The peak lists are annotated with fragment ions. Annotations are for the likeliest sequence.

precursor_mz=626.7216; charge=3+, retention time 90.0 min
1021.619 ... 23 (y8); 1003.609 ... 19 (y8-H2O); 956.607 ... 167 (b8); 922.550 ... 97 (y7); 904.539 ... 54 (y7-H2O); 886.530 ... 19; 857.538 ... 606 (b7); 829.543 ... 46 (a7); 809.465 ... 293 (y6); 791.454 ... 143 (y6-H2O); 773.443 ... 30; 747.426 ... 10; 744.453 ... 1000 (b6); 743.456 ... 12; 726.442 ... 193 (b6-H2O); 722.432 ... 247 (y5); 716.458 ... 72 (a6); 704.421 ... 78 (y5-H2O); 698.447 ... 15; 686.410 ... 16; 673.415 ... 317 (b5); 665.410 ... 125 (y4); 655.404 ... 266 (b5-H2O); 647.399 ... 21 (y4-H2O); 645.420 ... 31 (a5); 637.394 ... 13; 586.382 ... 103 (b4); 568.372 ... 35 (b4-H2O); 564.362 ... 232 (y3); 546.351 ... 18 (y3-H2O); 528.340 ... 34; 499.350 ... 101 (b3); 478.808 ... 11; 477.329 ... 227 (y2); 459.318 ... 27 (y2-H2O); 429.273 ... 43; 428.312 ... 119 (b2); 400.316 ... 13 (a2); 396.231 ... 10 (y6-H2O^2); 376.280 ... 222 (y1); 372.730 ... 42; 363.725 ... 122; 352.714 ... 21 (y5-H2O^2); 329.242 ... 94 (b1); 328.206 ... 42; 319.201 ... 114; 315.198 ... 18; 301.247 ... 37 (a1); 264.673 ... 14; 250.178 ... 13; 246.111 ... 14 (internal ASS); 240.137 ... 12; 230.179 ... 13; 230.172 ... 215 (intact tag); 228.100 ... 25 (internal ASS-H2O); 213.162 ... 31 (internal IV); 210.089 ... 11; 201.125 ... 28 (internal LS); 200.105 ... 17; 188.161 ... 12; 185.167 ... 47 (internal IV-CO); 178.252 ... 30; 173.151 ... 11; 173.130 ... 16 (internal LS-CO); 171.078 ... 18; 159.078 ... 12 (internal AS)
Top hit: (+229.16)-VVASSAIVLSGTSTK(+229.16)
Estimated probability: 0.99
PTMs: a TMT 6/10/11-plex tag on the N-terminus and a TMT 6/10/11-plex tag on K15 | Calculated mass: 1877.1239 Da | Precursor error: +10.1 ppm | Share of listed intensity explained: 89% | Cleavages seen: 14 of 14 | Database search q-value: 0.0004 | Protein: DUF881 domain-containing protein (Dhaf_0148, B8FZD3) | Neutral mass: 1877.143 Da | Order not shown by the fragments: none

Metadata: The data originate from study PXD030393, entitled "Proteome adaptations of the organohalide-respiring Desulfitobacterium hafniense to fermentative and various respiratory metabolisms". This sample is of Desulfitobacterium hafniense DCB-2 origin. Sample conditions: strain: DCB-2; material: cells; extract: OFF-Gel peptide fraction; fraction: 12. Peptides were generated by digestion with trypsin. MS instrument: Orbitrap Fusion Lumos | fragmentation: HCD.